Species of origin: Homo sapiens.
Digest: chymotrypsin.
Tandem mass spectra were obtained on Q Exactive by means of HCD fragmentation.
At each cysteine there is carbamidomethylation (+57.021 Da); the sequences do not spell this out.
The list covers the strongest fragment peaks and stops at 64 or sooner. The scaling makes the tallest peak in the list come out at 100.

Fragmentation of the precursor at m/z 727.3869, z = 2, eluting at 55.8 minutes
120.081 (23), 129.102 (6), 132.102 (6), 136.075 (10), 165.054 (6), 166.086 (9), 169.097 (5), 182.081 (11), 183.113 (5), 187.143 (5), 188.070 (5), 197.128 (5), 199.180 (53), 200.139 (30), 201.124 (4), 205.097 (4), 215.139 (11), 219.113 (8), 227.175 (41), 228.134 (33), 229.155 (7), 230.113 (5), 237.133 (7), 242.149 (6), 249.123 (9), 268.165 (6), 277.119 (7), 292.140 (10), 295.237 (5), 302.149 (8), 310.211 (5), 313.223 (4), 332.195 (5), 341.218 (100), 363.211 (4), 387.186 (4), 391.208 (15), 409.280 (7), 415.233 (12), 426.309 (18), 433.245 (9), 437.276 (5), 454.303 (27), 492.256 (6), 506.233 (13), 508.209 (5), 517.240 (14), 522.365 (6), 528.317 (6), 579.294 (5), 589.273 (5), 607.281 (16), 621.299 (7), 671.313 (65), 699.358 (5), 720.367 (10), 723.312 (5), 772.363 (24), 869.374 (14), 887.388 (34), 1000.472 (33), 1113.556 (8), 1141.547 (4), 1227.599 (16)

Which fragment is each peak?
120.08 F immonium
166.09 y(1)
199.18 a(2)
200.14 internal LN-CO
227.18 b(2)
228.13 internal LN
237.13 internal HV
292.14 internal PGH
313.22 a(3)
341.22 b(3)
391.21 internal PGHV
426.31 a(4)
437.28 b(4)-NH3
454.30 b(4)
506.23 internal PGHVD
517.24 y(4)
671.31 y(6)
772.36 y(7)
869.37 y(8)-H2O
887.39 y(8)
1000.47 y(9)
1113.56 y(10)
1227.60 y(11)

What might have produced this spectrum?
LLNLIDTPGHVDF, firm, 99%

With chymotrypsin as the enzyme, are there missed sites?
The number of missed sites is 3: after L1, L2 and L4.

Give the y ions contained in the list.
y1, y4, y6, y7, y8, y9, y10 and y11.

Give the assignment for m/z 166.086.
The m/z 166.086 peak is y(1), meaning the last residue (F), charge 1+.

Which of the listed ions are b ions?
b2, b3 and b4.